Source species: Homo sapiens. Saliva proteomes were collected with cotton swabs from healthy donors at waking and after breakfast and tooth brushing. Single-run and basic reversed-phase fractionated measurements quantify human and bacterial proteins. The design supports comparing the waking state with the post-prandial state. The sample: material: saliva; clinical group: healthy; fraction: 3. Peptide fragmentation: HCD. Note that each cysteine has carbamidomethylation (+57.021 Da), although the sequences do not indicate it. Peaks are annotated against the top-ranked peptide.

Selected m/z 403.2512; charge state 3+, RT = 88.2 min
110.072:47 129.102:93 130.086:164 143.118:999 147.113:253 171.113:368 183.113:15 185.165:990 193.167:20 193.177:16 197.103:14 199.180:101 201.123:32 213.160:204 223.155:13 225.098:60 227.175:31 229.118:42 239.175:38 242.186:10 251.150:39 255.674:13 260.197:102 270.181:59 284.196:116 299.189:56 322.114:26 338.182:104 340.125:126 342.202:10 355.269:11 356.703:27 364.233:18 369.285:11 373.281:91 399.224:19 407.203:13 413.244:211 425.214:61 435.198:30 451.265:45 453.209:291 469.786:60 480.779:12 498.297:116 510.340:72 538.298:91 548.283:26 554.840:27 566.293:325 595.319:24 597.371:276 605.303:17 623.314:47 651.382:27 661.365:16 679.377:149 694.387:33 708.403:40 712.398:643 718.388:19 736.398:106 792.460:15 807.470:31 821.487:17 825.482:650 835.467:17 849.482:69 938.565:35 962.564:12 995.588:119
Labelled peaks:
  110.07 Imm-H
  129.10 y1-H2O
  130.09 y1-NH3
  143.12 int. LG-CO
  147.11 y1
  171.11 int. LG
  185.17 a2
  197.10 int. SH-CO
  199.18 int. LL-CO
  201.12 int. LD-CO
  213.16 b2
  223.16 int. HL-CO
  225.10 int. SH
  227.18 int. LL
  229.12 int. LD
  242.19 a3
  251.15 int. HL
  255.67 y4++
  260.20 y2
  270.18 b3
  284.20 int. LGL
  299.19 y5++
  322.11 int. DSH-H2O
  338.18 int. SHL
  340.13 int. DSH
  342.20 int. LLD
  355.27 y3-H2O
  356.70 y6++
  364.23 int. HLI
  373.28 y3
  399.22 int. GLLD
  413.24 y7++
  451.27 int. SHLI
  453.21 int. LDSH
  469.79 y8++
  498.30 y9++
  510.34 y4
  554.84 y10++
  597.37 y5
  694.39 y6-H2O
  712.40 y6
  807.47 y7-H2O
  825.48 y7
  835.47 b8
  938.57 y8
  995.59 y9
Likeliest peptide: VLGLLDSHLIK, probability 99%
Modifications: none; Theoretical neutral mass: 1206.7336 Da; Explained intensity: 85%; Precursor neutral mass: 1206.732 Da